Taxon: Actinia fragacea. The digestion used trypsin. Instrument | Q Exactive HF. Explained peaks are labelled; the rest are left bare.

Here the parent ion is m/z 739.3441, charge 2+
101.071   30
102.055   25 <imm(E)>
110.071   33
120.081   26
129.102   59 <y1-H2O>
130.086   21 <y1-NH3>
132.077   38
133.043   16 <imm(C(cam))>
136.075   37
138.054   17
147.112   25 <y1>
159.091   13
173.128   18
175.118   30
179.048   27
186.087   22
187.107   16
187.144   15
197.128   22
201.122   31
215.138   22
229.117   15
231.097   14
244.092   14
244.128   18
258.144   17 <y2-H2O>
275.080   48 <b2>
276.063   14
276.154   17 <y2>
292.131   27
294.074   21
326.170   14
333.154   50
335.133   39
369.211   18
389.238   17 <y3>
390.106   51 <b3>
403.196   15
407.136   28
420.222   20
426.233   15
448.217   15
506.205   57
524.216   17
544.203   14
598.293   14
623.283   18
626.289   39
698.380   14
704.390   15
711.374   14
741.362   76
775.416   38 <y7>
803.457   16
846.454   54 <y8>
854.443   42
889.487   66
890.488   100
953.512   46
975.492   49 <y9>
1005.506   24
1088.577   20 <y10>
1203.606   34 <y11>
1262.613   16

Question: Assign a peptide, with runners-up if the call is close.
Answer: NC(cam)DLEAGSEILEK (prob. 99%)

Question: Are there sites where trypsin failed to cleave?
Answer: No missed sites.

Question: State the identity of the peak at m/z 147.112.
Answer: m/z 147.112 is y1: the last residue (K), charge 1+.